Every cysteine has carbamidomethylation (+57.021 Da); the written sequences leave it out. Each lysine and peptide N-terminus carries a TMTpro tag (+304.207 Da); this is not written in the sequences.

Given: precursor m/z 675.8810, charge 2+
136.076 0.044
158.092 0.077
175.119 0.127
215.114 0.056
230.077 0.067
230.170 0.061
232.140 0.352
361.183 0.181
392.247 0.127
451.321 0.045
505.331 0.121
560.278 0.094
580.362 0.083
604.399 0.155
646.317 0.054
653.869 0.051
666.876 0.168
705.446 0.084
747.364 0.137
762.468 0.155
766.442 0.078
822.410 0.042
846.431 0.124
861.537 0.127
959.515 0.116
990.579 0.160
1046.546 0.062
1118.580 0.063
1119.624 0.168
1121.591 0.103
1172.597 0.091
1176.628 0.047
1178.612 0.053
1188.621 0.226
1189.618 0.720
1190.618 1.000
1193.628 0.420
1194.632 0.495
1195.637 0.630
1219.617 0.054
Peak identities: y1+ at 175.119, y2+ at 232.140, y3+ at 361.183, y6+ at 646.317, y7+ at 747.364, y8+ at 846.431, y9+ at 959.515, b1+ at 392.247, b2+ at 505.331, b3+ at 604.399, b4+ at 705.446, b5+ at 762.468, b6+ at 861.537, b7+ at 990.579, b8+ at 1119.624, y1-NH3+ at 158.092, y2-NH3+ at 215.114, prec-H2O++ at 666.876
Suggested sequence: SIVTGVEEGR, probability 0.99
Modifications: only the fixed ones
Share of listed intensity explained: 35%
Bond coverage: 9 of 9
Observed mass: 1349.747 Da
Order not shown by the fragments: none

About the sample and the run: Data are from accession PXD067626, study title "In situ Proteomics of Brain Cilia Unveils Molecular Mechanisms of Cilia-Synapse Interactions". Species: Mus musculus. Recorded for this sample: extract: streptavidin-enriched biotinylated proteins; fraction: fraction 3. The enzyme used for digestion was trypsin. The technique used to fragment the peptides was HCD.